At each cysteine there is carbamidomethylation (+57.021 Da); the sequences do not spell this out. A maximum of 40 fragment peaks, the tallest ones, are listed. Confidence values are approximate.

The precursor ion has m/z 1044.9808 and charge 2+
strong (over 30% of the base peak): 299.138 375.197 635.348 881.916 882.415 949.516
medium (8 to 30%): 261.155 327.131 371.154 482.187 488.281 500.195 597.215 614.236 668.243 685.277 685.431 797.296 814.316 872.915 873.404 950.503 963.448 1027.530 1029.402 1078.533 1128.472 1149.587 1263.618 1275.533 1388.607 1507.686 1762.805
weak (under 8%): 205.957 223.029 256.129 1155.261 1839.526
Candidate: YYPGTDENAEGSAVFINNK
Confidence: 99%
Modified residues: none | Matched intensity: 76% | Backbone bonds with an ion: 11 of 18 | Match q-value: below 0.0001 | Species: Bacillus atrophaeus
Annotation: y17++ isotope (882.415), y17++ (881.916), y3 (375.197), y5 (635.348), y9 (949.516), a2 (299.138), y4 (488.281), y10 (1078.533), PGTD internal (371.154), y17-NH3++ (873.404), y17-H2O++ (872.915), y12 (1263.618), PGTDE internal (500.195), y2 (261.155), y17 (1762.805), y11 (1149.587), PGTDEN internal (614.236), y18++ (963.448), b2 (327.131), y14 (1507.686), PGT internal (256.129)

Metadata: Biological source: Bacillus atrophaeus ATCC 9372. Recorded for this sample: strain: ATCC 9372; material: spores; extract: SDS-PAGE single band, trypsin digest. The digesting enzyme was trypsin. Measured on Q Exactive HF.